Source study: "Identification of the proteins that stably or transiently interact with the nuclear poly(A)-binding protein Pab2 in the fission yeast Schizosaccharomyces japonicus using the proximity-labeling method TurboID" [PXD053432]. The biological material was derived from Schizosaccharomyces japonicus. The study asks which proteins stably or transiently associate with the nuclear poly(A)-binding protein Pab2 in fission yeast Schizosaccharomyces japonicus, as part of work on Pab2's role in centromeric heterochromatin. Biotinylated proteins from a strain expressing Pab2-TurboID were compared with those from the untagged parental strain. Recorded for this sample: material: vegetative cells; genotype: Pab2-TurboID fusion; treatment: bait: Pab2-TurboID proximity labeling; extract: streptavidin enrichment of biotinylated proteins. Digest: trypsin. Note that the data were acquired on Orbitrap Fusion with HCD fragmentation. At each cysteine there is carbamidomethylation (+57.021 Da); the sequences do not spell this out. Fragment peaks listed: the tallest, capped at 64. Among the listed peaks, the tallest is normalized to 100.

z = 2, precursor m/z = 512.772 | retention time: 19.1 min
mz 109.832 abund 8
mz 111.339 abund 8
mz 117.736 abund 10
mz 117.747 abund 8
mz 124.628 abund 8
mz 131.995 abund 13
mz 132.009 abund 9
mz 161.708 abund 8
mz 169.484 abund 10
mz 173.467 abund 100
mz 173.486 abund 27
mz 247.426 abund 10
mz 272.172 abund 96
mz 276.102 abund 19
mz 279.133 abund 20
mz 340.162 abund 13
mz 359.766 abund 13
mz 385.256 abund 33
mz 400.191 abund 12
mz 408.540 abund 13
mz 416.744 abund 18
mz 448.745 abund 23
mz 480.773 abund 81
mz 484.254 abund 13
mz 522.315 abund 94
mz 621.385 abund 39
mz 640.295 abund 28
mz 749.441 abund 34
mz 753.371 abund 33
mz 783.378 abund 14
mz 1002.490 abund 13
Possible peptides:
1. GAM[+15.9949]QVHIPR | 99%
Chemical formula: C43H73N15O12S; Matched intensity: 63%; Observed mass: 1023.529 Da
Annotation: 272.17 y2, 276.10 b3, 340.16 b4-CH4SO, 385.26 y3, 416.74 y7-CH4SO²⁺, 448.75 y7²⁺, 480.77 precursor-CH4SO²⁺, 484.25 y8²⁺, 522.32 y4, 621.39 y5, 640.30 b6, 749.44 y6, 753.37 b7